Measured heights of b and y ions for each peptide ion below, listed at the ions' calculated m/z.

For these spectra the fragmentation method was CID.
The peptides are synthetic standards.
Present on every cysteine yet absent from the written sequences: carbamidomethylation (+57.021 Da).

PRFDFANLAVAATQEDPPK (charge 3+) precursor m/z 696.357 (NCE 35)
201.118 1 b3^2+
228.626 1 y4^2+
244.166 3 y2
254.161 1 b2
258.632 1 b4^2+
332.166 1 b5^2+
341.218 33 y3
357.177 1 y6^2+
367.685 1 b6^2+
424.706 1 b7^2+
443.219 1 y8^2+
456.245 5 y4
478.738 1 y9^2+
481.248 4 b8^2+
516.767 14 b9^2+
528.272 4 y10^2+
563.791 2 y11^2+
566.301 21 b10^2+
585.288 6 y5
601.819 23 b11^2+
637.338 15 b12^2+
677.354 4 y13^2+
687.862 13 b13^2+
712.873 1 y14^2+
713.346 6 y6
734.362 1 b6
751.891 11 b14^2+
786.407 1 y15^2+
814.394 15 y7
816.412 17 b15^2+
848.405 2 b7
873.926 100 b16^2+
885.431 14 y8
917.455 1 y17^2+
922.452 5 b17^2+
956.468 13 y9
961.489 2 b8
970.979 3 b18^2+
995.505 1 y18^2+
1032.526 4 b9
1055.537 6 y10
1126.574 1 y11
1131.595 3 b10
1202.632 1 b11
1239.658 1 y12
1273.669 1 b12
1571.806 1 y15

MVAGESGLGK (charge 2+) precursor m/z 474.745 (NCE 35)
147.113 1 y1
204.134 3 y2
231.116 27 b2
231.140 27 y5^2+
302.153 6 b3
317.218 1 y3
324.172 1 y7^2+
359.175 2 b4
359.690 2 y8^2+
374.240 1 y4
409.224 2 y9^2+
461.272 4 y5
488.217 1 b5
575.249 1 b6
590.314 2 y6
632.271 1 b7
647.336 14 y7
718.373 100 y8
745.355 2 b8
802.376 1 b9
817.441 6 y9

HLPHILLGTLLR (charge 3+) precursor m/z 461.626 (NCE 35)
175.119 2 y1
201.147 1 y3^2+
243.135 14 b4^2+
251.150 7 b2
280.182 1 y5^2+
288.203 3 y2
299.677 71 b5^2+
336.724 1 y6^2+
348.203 2 b3
356.219 100 b6^2+
393.266 3 y7^2+
401.287 4 y3
412.761 59 b7^2+
441.271 16 b8^2+
449.808 5 y8^2+
485.262 39 b4
491.795 3 b9^2+
502.335 12 y4
518.337 2 y9^2+
548.337 2 b10^2+
559.356 66 y5
566.864 17 y10^2+
598.346 16 b5
623.406 4 y11^2+
672.440 52 y6
711.430 5 b6
785.524 23 y7
824.514 1 b7
881.536 1 b8
898.608 1 y8
982.583 1 b9
1035.667 1 y9

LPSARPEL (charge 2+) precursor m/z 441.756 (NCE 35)
132.102 2 y1
211.144 9 b2
261.145 1 y2
263.161 1 b5^2+
293.171 1 y5^2+
298.176 1 b3
336.687 2 y6^2+
358.197 3 y3
369.213 1 b4
376.208 12 b7^2+
385.214 100 y7^2+
514.298 2 y4
525.314 2 b5
585.336 8 y5
622.367 1 b6
672.367 23 y6
751.410 6 b7
769.420 7 y7

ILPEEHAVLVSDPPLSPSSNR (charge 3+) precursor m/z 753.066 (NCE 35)
227.175 1 b2
232.117 1 y4^2+
289.162 1 y2
324.159 1 y6^2+
324.228 1 b3
360.190 1 b6^2+
376.194 1 y3
429.227 4 y8^2+
445.243 1 b8^2+
453.271 1 b4
463.226 1 y4
477.754 100 y9^2+
535.267 8 y10^2+
551.319 10 b10^2+
560.279 13 y5
578.783 11 y11^2+
582.313 1 b5
594.835 6 b11^2+
628.318 5 y12^2+
647.311 14 y6
652.348 25 b12^2+
684.859 7 y13^2+
700.875 11 b13^2+
719.372 3 b6
734.394 20 y14^2+
760.395 4 y7
790.409 2 b7
805.943 14 b15^2+
838.442 1 y16^2+
849.459 19 b16^2+
857.448 13 y8
889.478 8 b8
897.985 1 b17^2+
902.963 1 y17^2+
941.501 4 b18^2+
954.500 33 y9
967.484 1 y18^2+
1002.562 7 b9
1016.011 18 y19^2+
1042.039 2 b20^2+
1069.527 5 y10
1101.630 8 b10
1156.559 8 y11
1188.662 4 b11
1255.628 1 y12
1303.689 28 b12
1368.712 1 y13
1400.742 1 b13
1497.795 1 b14
1610.879 1 b15

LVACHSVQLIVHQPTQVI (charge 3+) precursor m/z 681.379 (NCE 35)
213.160 1 b2
231.170 3 y2
284.197 1 b3
291.147 1 b5^2+
359.229 1 y3
384.197 1 b7^2+
411.727 1 y7^2+
444.228 1 b4
448.226 1 b8^2+
460.277 1 y4
461.261 1 y8^2+
504.768 3 b9^2+
517.803 1 y9^2+
557.329 2 y5
561.310 9 b10^2+
574.345 1 y10^2+
610.845 5 b11^2+
638.375 69 y11^2+
668.318 1 b6
687.909 1 y12^2+
743.403 6 b13^2+
767.387 1 b7
791.930 1 b14^2+
822.447 2 y7
842.454 6 b15^2+
879.970 1 y15^2+
895.445 1 b8
906.483 100 b16^2+
915.488 2 y16^2+
921.515 3 y8
956.017 56 b17^2+
965.022 4 y17^2+
1008.530 1 b9
1034.599 1 y9
1121.614 1 b10
1147.683 1 y10
1220.682 1 b11
1357.741 1 b12
1485.799 1 b13

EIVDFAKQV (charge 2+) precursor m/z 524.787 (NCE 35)
243.134 33 b2
246.145 38 y2
342.202 14 b3
354.190 1 y6^2+
374.240 82 y3
402.219 7 b7^2+
403.724 29 y7^2+
445.277 70 y4
457.229 42 b4
460.266 1 y8^2+
466.248 72 b8^2+
592.345 50 y5
604.298 16 b5
675.335 35 b6
707.372 100 y6
803.430 62 b7
806.441 84 y7
919.525 1 y8
931.488 61 b8